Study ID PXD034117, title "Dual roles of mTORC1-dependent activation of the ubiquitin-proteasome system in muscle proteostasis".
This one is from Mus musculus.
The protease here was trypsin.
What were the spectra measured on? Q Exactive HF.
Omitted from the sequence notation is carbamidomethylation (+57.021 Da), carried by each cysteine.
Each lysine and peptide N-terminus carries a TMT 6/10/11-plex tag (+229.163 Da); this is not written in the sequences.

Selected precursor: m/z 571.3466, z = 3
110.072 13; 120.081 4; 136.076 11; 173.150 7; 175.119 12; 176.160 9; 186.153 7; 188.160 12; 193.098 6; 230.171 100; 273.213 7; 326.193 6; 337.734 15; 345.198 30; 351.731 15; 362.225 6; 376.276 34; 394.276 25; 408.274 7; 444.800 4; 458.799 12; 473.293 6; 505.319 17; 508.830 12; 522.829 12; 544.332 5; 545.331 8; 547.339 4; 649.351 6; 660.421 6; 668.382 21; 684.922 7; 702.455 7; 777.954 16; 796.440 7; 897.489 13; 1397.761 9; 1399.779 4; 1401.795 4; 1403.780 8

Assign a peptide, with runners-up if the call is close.
  DKITQYEK (0.99)

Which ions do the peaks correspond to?
y1 (376.28), y2 (505.32), y3 (668.38), y4 (796.44), y5 (897.49), b1 (345.20), b2 (702.46), b2^2 (351.73), b3^2 (408.27), b4^2 (458.80), b5^2 (522.83), imm(Y) (136.08), whole tag (230.17)

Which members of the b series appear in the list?
b1, b2, b3, b4 and b5.